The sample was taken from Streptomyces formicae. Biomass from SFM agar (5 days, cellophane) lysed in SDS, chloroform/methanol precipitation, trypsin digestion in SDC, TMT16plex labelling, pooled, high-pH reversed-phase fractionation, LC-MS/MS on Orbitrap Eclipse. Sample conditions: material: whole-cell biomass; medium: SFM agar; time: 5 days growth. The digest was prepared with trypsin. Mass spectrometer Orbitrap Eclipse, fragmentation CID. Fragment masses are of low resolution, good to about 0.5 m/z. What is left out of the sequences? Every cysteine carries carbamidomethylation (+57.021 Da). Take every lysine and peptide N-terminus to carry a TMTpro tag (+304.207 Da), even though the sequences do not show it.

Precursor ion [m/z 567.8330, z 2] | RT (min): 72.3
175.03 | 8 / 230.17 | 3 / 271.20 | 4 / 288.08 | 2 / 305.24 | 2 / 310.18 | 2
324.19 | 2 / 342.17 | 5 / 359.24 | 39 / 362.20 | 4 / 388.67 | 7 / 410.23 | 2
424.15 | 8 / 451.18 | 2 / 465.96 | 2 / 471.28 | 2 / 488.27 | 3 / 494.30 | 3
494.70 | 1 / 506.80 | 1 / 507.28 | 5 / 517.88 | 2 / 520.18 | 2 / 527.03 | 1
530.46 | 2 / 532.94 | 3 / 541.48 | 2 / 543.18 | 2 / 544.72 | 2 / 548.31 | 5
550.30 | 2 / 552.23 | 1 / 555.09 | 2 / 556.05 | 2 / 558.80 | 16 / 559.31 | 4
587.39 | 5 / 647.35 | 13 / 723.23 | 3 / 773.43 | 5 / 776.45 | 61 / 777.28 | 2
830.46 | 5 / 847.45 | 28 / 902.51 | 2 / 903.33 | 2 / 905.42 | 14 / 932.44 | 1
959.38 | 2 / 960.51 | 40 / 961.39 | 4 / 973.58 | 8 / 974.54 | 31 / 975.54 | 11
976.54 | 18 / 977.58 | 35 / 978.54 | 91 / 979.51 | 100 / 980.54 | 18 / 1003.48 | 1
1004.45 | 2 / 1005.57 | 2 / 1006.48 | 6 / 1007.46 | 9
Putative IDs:
#1 GWVEALR (almost certain)
Modifications: only the fixed ones; Elemental formula: C46[13C]7H84N12[15N]2O13; Calculated monoisotopic mass: 1133.6518 Da; Mass error: -0.3 ppm; Explained intensity: 37%; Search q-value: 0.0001; Order not fixed by the main ion series: none
Marked peaks:
| m/z | ion |
|---|---|
| 175.03 | y(1) |
| 359.24 | y(3) |
| 488.27 | y(4) |
| 587.39 | y(5) |
| 773.43 | y(6) |
| 362.20 | b(1) |
| 548.31 | b(2) |
| 647.35 | b(3) |
| 776.45 | b(4) |
| 847.45 | b(5) |
| 960.51 | b(6) |
| 271.20 | y(2)-17 |
| 342.17 | y(3)-17 |
| 830.46 | b(5)-17 |
| 558.80 | precursor-18^2+ |
| 777.28 | b(4) 13C |
| 961.39 | b(6) 13C |